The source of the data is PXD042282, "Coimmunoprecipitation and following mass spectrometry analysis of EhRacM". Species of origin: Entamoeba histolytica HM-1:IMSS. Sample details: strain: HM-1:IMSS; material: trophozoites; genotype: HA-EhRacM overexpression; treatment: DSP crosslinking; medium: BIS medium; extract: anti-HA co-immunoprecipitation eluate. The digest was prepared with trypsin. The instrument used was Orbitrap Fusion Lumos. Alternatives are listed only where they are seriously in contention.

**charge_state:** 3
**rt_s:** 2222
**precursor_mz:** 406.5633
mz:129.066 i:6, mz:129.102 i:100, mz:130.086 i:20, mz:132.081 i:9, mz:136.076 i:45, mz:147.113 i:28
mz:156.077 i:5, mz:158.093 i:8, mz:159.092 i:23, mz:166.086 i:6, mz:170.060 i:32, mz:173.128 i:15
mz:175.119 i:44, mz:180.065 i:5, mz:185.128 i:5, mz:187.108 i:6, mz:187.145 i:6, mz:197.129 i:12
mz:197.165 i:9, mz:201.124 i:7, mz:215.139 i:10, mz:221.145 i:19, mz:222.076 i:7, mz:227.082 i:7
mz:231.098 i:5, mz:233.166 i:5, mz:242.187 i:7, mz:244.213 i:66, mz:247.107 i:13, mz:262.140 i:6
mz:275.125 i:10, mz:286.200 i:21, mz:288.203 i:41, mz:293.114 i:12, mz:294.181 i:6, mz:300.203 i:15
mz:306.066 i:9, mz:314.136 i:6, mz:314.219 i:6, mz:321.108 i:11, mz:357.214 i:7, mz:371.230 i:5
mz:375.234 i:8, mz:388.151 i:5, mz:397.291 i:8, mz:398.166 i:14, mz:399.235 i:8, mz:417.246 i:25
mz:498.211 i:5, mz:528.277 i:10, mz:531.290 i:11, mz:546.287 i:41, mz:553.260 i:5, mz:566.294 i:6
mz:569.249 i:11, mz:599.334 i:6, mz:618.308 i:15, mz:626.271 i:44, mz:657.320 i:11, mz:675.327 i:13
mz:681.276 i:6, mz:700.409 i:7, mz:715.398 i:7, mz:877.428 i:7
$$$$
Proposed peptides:
#1 VKLTTEEEIR | 99%
Explained intensity: 22%
Protein match: Acetyl-CoA synthetase, putative (EHI_178960, C4LUV9)
Neutral mass: 1216.668 Da
Fragment assignments: 158.09 (y1-NH3), 175.12 (y1), 288.20 (y2), 399.24 (y3-H2O), 417.25 (y3), 528.28 (y4-H2O), 546.29 (y4), 657.32 (y5-H2O), 675.33 (y5), 877.43 (y7)